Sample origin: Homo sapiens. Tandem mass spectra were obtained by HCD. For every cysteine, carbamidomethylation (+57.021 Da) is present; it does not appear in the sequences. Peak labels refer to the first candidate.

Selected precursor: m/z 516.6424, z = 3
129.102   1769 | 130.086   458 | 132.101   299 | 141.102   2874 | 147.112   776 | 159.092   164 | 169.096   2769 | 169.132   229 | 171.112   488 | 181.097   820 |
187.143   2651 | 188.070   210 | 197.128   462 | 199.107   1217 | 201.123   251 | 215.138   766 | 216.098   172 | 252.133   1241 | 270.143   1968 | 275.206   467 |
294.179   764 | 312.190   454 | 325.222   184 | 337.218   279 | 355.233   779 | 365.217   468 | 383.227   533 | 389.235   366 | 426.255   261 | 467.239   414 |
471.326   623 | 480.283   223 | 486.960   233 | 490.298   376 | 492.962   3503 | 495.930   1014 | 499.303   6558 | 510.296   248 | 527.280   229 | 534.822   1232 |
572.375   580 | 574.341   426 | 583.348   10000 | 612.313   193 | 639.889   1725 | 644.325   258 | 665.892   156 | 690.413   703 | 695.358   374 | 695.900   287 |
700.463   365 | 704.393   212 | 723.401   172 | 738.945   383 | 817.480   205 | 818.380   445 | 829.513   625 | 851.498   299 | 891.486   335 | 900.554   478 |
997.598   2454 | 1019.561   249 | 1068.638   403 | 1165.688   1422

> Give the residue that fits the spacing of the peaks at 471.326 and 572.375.
The gap equals 101.049 and corresponds to threonine (T), which has a residue mass of 101.048.

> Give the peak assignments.
147.112 y1 +K
275.206 y2 +K
471.326 y4 +PV
572.375 y5 +T
700.463 y6 +K
829.513 y7 +E
900.554 y8 +A
997.598 y9 +P
499.303 y9++
1068.638 y10 +A
534.822 y10++
1165.688 y11 +P
583.348 y11++
639.889 y12++ +I
690.413 y13++ +T
738.945 y14++ +P
492.962 y14+++
169.096 b2 +AP
270.143 b3 +T
383.227 b4 +I
480.283 b5 +P
129.102 y1-H2O
130.086 y1-NH3
490.298 y9-H2O++
574.341 y11-H2O++
252.133 b3-H2O
365.217 b4-H2O
141.102 a2
355.233 a4
169.132 internal PV-CO
171.112 internal PT-CO
181.097 internal PT-H2O
187.143 internal TI-CO
197.128 internal PV
199.107 internal PT
215.138 internal TI
294.179 internal PTI-H2O
312.190 internal PTI
325.222 internal PVK
527.280 internal PAEKT

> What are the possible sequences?
APTIPAPAEKTPVKK
Match confidence: 99%